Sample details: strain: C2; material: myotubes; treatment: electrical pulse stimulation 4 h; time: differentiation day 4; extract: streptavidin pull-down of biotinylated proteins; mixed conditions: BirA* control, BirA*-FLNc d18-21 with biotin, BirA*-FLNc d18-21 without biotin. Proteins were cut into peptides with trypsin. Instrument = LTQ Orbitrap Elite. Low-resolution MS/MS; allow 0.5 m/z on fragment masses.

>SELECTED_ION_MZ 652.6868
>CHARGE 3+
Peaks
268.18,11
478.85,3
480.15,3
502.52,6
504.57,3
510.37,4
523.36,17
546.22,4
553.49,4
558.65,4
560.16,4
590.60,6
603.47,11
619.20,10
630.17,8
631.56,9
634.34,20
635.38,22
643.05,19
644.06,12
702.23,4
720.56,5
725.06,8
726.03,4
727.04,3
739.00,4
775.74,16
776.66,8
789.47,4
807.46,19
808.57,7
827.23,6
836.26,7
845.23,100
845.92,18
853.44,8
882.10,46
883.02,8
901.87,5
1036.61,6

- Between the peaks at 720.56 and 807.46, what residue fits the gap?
  The gap is 86.90, which matches serine (S), residue mass 87.03.

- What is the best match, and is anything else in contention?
  GK(+8.01)GGVTGSPEASISGSK(+8.01)GDLK(+8.01)
ID confidence: 0.99
Alternative assignments: none in contention

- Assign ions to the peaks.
  845.23 is b(19)^2+, 882.10 is y(19)^2+, 635.38 is b(8)-NH3, 634.34 is b(8)-H2O, 807.46 is y(8), 775.74 is y(16)^2+, 268.18 is y(2), 619.20 is b(14)^2+, 725.06 is y(15)^2+, 853.44 is y(18)^2+, 808.57 is y(8) isotope, 1036.61 is b(12), 720.56 is y(7), 789.47 is y(8)-H2O, 504.57 is y(10)^2+

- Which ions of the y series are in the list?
  y2, y7, y8, y10, y15, y16, y18 and y19.

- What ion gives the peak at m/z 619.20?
  m/z 619.20, ion b(14)^2+, the first 14 residues (GKGGVTGSPEASIS), charge 2+.